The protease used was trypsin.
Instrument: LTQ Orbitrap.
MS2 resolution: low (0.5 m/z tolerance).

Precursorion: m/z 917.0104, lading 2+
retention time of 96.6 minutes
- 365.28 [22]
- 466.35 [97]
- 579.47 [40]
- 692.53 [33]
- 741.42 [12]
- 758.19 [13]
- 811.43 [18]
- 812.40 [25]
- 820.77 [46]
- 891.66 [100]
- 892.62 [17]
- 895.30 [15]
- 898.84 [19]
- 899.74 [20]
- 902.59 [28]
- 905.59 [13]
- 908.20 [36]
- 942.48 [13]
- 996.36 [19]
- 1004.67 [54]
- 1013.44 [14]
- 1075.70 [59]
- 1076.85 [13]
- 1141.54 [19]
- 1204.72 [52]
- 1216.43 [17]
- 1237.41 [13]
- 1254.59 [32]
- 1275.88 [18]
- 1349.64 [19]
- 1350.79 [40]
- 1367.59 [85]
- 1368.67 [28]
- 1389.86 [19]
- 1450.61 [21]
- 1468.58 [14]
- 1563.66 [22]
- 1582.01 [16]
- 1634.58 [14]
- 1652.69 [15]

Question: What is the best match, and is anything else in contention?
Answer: {"INSENAEALAQLLTLAR(+6.02)": "very high"}

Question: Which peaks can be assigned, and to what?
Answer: 891.66 y8, 466.35 y4, 1075.70 y10, 1004.67 y9, 1204.72 y11, 579.47 y5, 908.20 parent-H2O++, 692.53 y6, 1254.59 b12, 812.40 b8-NH3, 365.28 y3, 1141.54 b11, 1389.86 y13, 1349.64 b13-H2O, 1275.88 y12, 811.43 b8-H2O, 892.62 y8 isotope, 1582.01 b15, 1013.44 b10, 942.48 b9, 1076.85 y10 isotope, 741.42 b7-NH3

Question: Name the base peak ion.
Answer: The peak at m/z 891.66 is assigned to y8, which represents the last 8 residues (AQLLTLAR), charge 1+.

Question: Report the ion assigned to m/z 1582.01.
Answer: The peak at m/z 1582.01 is b15: the first 15 residues (INSENAEALAQLLTL), charge 1+.

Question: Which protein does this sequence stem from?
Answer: E3 ubiquitin-protein ligase UBR1 (Ubr1, O70481), residues 1221 to 1237.